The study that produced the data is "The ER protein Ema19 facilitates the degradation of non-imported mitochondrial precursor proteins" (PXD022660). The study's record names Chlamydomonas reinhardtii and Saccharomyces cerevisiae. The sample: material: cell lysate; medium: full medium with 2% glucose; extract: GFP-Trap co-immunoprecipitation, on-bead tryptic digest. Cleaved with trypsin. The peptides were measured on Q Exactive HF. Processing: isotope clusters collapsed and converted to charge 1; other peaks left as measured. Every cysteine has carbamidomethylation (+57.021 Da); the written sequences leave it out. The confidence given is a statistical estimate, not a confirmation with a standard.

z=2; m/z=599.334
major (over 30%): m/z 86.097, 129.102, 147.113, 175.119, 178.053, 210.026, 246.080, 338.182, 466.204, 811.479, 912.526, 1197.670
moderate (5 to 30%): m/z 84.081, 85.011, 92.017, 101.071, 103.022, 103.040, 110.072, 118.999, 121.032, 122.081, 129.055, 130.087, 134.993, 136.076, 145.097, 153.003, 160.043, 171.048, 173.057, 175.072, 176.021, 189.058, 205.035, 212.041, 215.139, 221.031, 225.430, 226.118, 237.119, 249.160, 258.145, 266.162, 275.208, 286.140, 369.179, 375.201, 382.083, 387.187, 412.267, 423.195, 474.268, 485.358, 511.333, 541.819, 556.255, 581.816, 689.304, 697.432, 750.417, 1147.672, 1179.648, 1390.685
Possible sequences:
* DGLTNSVVHKK [secure, 99%]
Modified residues: none; Monoisotopic mass: 1196.6513 Da; Intensity explained: 33%; Bonds covered: 9 of 10; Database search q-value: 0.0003; Protein match: Probable intramembrane protease YKL100C (YKL100C, P34248); Protein positions: 258-268; Stretches of unproven order: S6-V7
Ions assigned: 84.081: imm K-NH3; 86.097: imm L/I; 110.072: imm H; 129.102: y1-H2O; 130.087: y1-NH3; 147.113: y1; 173.057: b2; 258.145: a3; 275.208: y2; 286.140: b3; 369.179: b4-H2O; 387.187: b4; 412.267: y3; 511.333: y4; 541.819: y10++; 697.432: y6; 811.479: y7; 912.526: y8